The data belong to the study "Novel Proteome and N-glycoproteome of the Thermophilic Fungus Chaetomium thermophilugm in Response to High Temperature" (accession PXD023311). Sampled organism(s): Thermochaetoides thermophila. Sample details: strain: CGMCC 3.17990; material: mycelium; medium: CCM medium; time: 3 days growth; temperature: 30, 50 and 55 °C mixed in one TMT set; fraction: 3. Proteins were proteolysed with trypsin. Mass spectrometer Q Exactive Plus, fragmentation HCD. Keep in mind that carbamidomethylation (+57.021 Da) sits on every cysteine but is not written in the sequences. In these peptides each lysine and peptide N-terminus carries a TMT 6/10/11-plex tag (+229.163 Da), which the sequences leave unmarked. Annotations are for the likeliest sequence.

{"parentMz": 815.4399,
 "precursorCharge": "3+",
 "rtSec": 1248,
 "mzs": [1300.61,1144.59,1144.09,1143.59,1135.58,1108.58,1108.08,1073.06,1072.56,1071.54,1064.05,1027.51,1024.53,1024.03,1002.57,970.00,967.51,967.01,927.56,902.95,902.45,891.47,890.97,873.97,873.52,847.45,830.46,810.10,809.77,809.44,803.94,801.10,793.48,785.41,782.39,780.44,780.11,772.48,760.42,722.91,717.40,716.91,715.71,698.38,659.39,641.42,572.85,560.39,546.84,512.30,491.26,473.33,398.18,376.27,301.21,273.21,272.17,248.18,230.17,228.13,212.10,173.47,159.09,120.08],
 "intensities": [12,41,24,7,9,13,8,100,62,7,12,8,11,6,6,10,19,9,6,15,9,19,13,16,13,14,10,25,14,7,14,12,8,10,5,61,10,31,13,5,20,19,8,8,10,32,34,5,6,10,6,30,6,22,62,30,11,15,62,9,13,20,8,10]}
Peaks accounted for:
376.27,y1 +K
473.33,y2 +P
641.42,y4 +PA
572.85,y8^2
722.91,y11^2 +AND
830.46,y13^2 +TN
873.97,y14^2 +S
967.01,y15^2 +W
1024.03,y16^2 +N
1072.56,y17^2 +P
301.21,b1 +A
512.30,b3 +PN
698.38,b4 +W
785.41,b5 +S
1071.54,b8 +TNA
1300.61,b10 +ND
902.45,b14^2
927.56,y6-NH3
1064.05,y17-NH3^2
273.21,a1
809.44,prec-H2O^3
809.77,prec-NH3^3
398.18,internal PNW
120.08,imm. F
159.09,imm. W
230.17,cleaved tag
810.10,prec-NH3^3 iso1
902.95,b14^2 iso1
967.51,y15^2 iso1
1024.53,y16^2 iso1
1073.06,y17^2 iso1
Peptide candidates: {"APNWSTNANDTVFRPAPK": "very high"}
Modifications: only the fixed ones
Formula: C104[13C]8H172N28[15N]2O31
Theoretical neutral mass: 2443.3014 Da
Backbone bonds with an ion: 11 of 17
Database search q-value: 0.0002
Measured neutral mass: 2443.298 Da
Order not shown by the fragments: T6-N7, N9-D10, T11-R14, P15-A16